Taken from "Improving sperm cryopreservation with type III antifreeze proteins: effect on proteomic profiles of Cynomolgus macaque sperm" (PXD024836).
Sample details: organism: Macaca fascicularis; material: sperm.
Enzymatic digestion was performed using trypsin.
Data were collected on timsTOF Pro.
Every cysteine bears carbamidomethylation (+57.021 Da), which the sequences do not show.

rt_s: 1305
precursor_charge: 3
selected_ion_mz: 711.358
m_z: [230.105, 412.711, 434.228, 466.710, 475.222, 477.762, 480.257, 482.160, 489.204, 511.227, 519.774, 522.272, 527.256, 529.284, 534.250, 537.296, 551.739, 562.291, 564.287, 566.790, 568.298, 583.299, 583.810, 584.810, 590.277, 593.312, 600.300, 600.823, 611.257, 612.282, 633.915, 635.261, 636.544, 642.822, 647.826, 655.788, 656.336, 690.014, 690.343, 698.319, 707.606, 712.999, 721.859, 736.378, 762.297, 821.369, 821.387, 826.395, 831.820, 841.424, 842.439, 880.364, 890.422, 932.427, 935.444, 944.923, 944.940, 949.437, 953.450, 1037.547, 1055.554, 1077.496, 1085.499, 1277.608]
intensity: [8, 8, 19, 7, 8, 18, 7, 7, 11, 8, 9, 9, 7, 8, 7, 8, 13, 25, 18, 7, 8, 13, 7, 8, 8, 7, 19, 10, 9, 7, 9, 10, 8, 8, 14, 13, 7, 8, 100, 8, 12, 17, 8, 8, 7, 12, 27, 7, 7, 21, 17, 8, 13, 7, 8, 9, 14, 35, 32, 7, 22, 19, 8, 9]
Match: LLQDKDQLTQQMQQGTTR
Chance of being right: 0.90
Mods: none | Backbone bonds with an ion: 9 of 17 | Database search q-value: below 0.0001 | Order not shown by the fragments: Q3-Q7, G15-R18
Matched peaks:
m/z 434.228: y4
m/z 562.291: y5 +Q
m/z 690.343: y6 +Q
m/z 821.387: y7 +M
m/z 949.437: y8 +Q
m/z 475.222: y8++
m/z 1077.496: y9 +Q
m/z 953.450: y16++
m/z 841.424: b7
m/z 477.762: b8++ +L
m/z 1055.554: b9 +T
m/z 656.336: b11++ +QQ
m/z 721.859: b12++ +M
m/z 932.427: y8-NH3
m/z 466.710: y8-NH3++
m/z 944.940: y16-NH3++
m/z 412.711: b7-NH3++
m/z 1037.547: b9-H2O
m/z 519.774: b9-NH3++
m/z 583.299: b10-H2O++
m/z 583.810: b10-NH3++
m/z 647.826: b11-NH3++
m/z 489.204: internal-TQQM